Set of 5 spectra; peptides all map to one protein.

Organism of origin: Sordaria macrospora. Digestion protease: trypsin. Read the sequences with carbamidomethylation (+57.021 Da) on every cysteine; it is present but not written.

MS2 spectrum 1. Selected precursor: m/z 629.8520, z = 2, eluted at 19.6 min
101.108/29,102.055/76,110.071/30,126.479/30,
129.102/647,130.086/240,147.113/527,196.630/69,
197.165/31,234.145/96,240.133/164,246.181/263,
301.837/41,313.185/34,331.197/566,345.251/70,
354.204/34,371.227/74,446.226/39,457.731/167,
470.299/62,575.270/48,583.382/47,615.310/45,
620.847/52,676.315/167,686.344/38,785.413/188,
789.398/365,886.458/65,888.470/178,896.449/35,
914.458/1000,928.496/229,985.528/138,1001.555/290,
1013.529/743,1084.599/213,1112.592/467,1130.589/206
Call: KELVLTEDPSK
Est. probability: 90%
Peak assignments:
101.108/29 a1,102.055/76 Imm-E,110.071/30 ?,126.479/30 ?,
129.102/647 y1-H2O,130.086/240 y1-NH3,147.113/527 y1,196.630/69 ?,
197.165/31 ?,234.145/96 y2,240.133/164 b2-H2O,246.181/263 ?,
301.837/41 ?,313.185/34 y3-H2O,331.197/566 y3,345.251/70 ?,
354.204/34 b3-NH3,371.227/74 b3,446.226/39 y4,457.731/167 ?,
470.299/62 b4,575.270/48 y5,583.382/47 b5,615.310/45 ?,
620.847/52 precursor-H2O^2,676.315/167 y6,686.344/38 ?,785.413/188 ?,
789.398/365 y7,886.458/65 ?,888.470/178 y8,896.449/35 ?,
914.458/1000 ?,928.496/229 b8,985.528/138 ?,1001.555/290 y9,
1013.529/743 ?,1084.599/213 ?,1112.592/467 b10,1130.589/206 y10
Likely also present: LSREEAVEVVK (2+, m/z 629.85): 246.181 y2, 345.251 y3, 615.310 b5, 686.344 b6, 785.413 b7, 914.458 b8, 1013.529 b9

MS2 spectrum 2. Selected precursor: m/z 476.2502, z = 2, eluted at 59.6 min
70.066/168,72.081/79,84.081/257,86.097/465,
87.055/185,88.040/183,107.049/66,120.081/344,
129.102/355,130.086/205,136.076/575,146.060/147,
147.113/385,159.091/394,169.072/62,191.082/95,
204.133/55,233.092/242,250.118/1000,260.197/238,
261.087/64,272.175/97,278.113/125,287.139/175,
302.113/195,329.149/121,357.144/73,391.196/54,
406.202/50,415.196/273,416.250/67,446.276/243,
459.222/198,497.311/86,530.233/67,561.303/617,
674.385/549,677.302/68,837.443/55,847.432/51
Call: NYLDWIK
Est. probability: 99%
Peak assignments:
70.066/168 ?,72.081/79 ?,84.081/257 Imm-K-NH3,86.097/465 Imm-L/I,
87.055/185 a1,88.040/183 Imm-D,107.049/66 ?,120.081/344 ?,
129.102/355 y1-H2O,130.086/205 y1-NH3,136.076/575 Imm-Y,146.060/147 ?,
147.113/385 y1,159.091/394 Imm-W,169.072/62 ?,191.082/95 ?,
204.133/55 ?,233.092/242 ?,250.118/1000 a2,260.197/238 y2,
261.087/64 b2-NH3,272.175/97 ?,278.113/125 b2,287.139/175 ?,
302.113/195 int. DW,329.149/121 ?,357.144/73 ?,391.196/54 b3,
406.202/50 ?,415.196/273 int. LDW,416.250/67 ?,446.276/243 y3,
459.222/198 ?,497.311/86 ?,530.233/67 ?,561.303/617 y4,
674.385/549 y5,677.302/68 ?,837.443/55 y6,847.432/51 ?

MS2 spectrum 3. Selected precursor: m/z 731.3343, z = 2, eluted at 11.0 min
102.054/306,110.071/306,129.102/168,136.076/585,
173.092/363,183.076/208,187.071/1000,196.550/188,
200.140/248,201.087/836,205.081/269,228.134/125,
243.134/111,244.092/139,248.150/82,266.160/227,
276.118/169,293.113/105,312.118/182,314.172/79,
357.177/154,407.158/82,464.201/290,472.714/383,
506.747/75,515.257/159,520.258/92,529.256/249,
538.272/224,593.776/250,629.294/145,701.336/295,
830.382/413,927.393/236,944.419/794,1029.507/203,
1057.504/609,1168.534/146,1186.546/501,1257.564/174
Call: HKSNAYENIEAEG
Est. probability: 99%
Peak assignments:
102.054/306 Imm-E,110.071/306 Imm-H,129.102/168 ?,136.076/585 Imm-Y,
173.092/363 int. EA-CO,183.076/208 int. EA-H2O,187.071/1000 y2-H2O,196.550/188 ?,
200.140/248 int. NI-CO,201.087/836 int. EA,205.081/269 y2,228.134/125 int. NI,
243.134/111 int. IE,244.092/139 int. EN,248.150/82 b2-H2O,266.160/227 b2,
276.118/169 y3,293.113/105 int. YE,312.118/182 ?,314.172/79 int. IEA,
357.177/154 int. ENI,407.158/82 int. YEN,464.201/290 b8-NH3^2,472.714/383 b8^2,
506.747/75 ?,515.257/159 ?,520.258/92 b5-H2O,529.256/249 b9^2,
538.272/224 b5,593.776/250 b10^2,629.294/145 b11^2,701.336/295 b6,
830.382/413 b7,927.393/236 b8-NH3,944.419/794 b8,1029.507/203 a9,
1057.504/609 b9,1168.534/146 b10-H2O,1186.546/501 b10,1257.564/174 ?

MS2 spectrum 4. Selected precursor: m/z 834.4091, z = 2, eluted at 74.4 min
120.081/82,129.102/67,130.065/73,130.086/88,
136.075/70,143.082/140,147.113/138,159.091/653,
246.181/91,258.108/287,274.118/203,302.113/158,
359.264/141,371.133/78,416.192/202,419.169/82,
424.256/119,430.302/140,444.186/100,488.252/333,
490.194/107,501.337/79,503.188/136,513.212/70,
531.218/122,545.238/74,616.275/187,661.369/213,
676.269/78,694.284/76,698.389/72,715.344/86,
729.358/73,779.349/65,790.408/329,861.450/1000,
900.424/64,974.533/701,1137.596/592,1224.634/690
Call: AADWSYIAECAALVK
Est. probability: 99%
Peak assignments:
120.081/82 ?,129.102/67 y1-H2O,130.065/73 ?,130.086/88 y1-NH3,
136.075/70 Imm-Y,143.082/140 b2,147.113/138 y1,159.091/653 Imm-W,
246.181/91 y2,258.108/287 b3,274.118/203 int. WS,302.113/158 int. DW,
359.264/141 y3,371.133/78 ?,416.192/202 a4,419.169/82 ?,
424.256/119 ?,430.302/140 y4,444.186/100 b4,488.252/333 ?,
490.194/107 ?,501.337/79 y5,503.188/136 ?,513.212/70 b5-H2O,
531.218/122 b5,545.238/74 ?,616.275/187 ?,661.369/213 y6,
676.269/78 b6-H2O,694.284/76 b6,698.389/72 ?,715.344/86 ?,
729.358/73 ?,779.349/65 ?,790.408/329 y7,861.450/1000 y8,
900.424/64 ?,974.533/701 y9,1137.596/592 y10,1224.634/690 y11

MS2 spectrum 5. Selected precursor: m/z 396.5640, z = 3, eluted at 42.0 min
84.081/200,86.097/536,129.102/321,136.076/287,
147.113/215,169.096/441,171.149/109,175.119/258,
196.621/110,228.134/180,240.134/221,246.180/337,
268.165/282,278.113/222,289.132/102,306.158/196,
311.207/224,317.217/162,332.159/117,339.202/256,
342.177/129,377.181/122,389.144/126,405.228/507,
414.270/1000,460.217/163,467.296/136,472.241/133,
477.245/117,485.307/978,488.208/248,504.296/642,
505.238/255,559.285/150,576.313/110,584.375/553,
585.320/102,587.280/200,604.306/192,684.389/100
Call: AGVYNVVAPAVK
Est. probability: 99%
Peak assignments:
84.081/200 Imm-K-NH3,86.097/536 ?,129.102/321 y1-H2O,136.076/287 Imm-Y,
147.113/215 y1,169.096/441 int. AP,171.149/109 ?,175.119/258 ?,
196.621/110 ?,228.134/180 b3,240.134/221 int. APA,246.180/337 y2,
268.165/282 int. VAP,278.113/222 int. YN,289.132/102 ?,306.158/196 ?,
311.207/224 ?,317.217/162 y3,332.159/117 ?,339.202/256 int. VAPA,
342.177/129 ?,377.181/122 int. VYN,389.144/126 ?,405.228/507 ?,
414.270/1000 y4,460.217/163 ?,467.296/136 ?,472.241/133 ?,
477.245/117 a5,485.307/978 y5,488.208/248 b5-NH3,504.296/642 ?,
505.238/255 b5,559.285/150 ?,576.313/110 a6,584.375/553 y6,
585.320/102 ?,587.280/200 b6-NH3,604.306/192 b6,684.389/100 ?

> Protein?
tRNA-dihydrouridine(47) synthase [NAD(P)(+)] (SMACR_05742, A0A8S8ZJN4).

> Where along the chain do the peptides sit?
KELVLTEDPSK (221-231), AGVYNVVAPAVK (251-262), AADWSYIAECAALVK (533-547), NYLDWIK (702-708), HKSNAYENIEAEG (727-739).

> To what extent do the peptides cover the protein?
They account for 58 of the protein's 739 residues (8%).